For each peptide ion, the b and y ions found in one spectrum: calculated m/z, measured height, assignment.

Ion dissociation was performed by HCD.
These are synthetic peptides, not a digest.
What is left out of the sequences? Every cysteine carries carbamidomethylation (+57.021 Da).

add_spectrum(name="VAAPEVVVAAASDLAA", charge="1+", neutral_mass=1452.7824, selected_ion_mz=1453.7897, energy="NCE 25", mz=[567.314, 666.382, 765.451, 836.488, 907.525, 1212.647, 1293.705, 1364.742], intensity=[354, 999, 668, 854, 677, 232, 673, 369], label=["b6", "b7", "b8", "b9", "b10", "y13", "b14", "b15"])

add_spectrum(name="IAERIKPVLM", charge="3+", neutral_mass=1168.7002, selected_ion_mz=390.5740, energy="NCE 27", mz=[150.058, 185.128, 263.142, 356.229, 428.775, 454.290, 459.264, 470.272, 493.297, 510.832, 528.815, 583.356, 587.359, 711.451, 907.572], intensity=[375, 66, 144, 28, 7, 366, 35, 50, 124, 71, 999, 33, 8, 169, 154], label=["y1", "b2", "y2", "b6 2+", "y7 2+", "b8 2+", "y4", "b4", "y8 2+", "b9 2+", "y9 2+", "b5", "y5", "b6", "b8"])

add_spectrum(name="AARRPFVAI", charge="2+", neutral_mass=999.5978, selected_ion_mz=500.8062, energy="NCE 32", mz=[132.102, 143.081, 203.139, 299.183, 302.207, 350.206, 399.740, 429.769, 435.259, 455.284, 465.288, 546.329, 702.430], intensity=[704, 74, 999, 121, 51, 237, 334, 109, 616, 346, 85, 167, 221], label=["y1", "b2", "y2", "b3", "y3", "b6 2+", "b7 2+", "y7 2+", "b8 2+", "b4", "y8 2+", "y5", "y6"])

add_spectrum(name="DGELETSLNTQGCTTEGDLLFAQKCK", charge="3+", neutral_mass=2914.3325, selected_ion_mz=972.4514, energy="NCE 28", mz=[147.113, 173.056, 302.098, 307.143, 415.182, 563.297, 634.334, 781.403, 864.408, 894.487, 928.438, 978.961, 1035.983, 1092.525, 1136.041, 1179.619, 1186.565, 1251.086, 1510.757, 1727.809], intensity=[160, 164, 999, 245, 319, 185, 339, 487, 288, 293, 211, 341, 218, 324, 512, 412, 605, 221, 187, 183], label=["y1", "b2", "b3", "y2", "b4", "y4", "y5", "y6", "y15 2+", "y7", "y16 2+", "y17 2+", "y18 2+", "y19 2+", "y20 2+", "y10", "y21 2+", "y22 2+", "y13", "y15"])